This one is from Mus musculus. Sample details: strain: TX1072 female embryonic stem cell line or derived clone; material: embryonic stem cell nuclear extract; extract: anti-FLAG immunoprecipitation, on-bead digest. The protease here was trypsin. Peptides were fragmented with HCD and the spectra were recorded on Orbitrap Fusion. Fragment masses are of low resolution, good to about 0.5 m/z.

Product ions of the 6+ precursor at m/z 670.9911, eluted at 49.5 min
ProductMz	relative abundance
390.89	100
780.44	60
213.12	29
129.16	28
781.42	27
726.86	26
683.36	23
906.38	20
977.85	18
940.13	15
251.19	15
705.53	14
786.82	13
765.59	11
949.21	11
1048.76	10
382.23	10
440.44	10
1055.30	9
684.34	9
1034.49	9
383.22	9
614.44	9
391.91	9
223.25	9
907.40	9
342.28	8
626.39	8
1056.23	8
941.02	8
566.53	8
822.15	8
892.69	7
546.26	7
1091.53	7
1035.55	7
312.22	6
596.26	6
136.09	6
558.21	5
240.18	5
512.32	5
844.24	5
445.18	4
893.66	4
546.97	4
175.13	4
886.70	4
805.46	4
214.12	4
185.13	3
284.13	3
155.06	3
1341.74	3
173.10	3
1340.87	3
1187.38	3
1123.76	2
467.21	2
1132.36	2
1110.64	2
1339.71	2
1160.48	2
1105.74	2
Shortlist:
- HLESFYEKPPPGFIKEDETKPEDCIPDVPGNEHAR | 0.99
Formula: C179H266N46O58S
Calculated mass: 4019.9000 Da
Explained intensity: 60%
Source protein: Retinitis pigmentosa 9 protein homolog (rp9, P97762)
Residues: 39-73
Order taken from the database: H1-L2, E3-S4, Y6-E7, P10-F13, K15-K20, P21-I25, P26-D27, H33-A34
Labelled peaks: 136.09: Imm-Y | 175.13: y1 | 223.25: a2 | 251.19: b2 | 342.28: y6 2+ | 383.22: y3 | 390.89: y7 2+ | 440.44: y8 2+ | 467.21: b4 | 512.32: y4 | 546.26: y10 2+ | 566.53: b9 2+ | 596.26: b5-H2O | 614.44: b5 | 626.39: y5 | 683.36: y6 | 684.34: y6 iso1 | 765.59: b13 2+ | 780.44: y7 | 781.42: y7 iso1 | 822.15: b14 2+ | 906.38: b7 | 907.40: b7 iso1 | 977.85: b25 3+ | 1034.49: b8 | 1035.55: b8 iso1 | 1091.53: y10 | 1187.38: b20 2+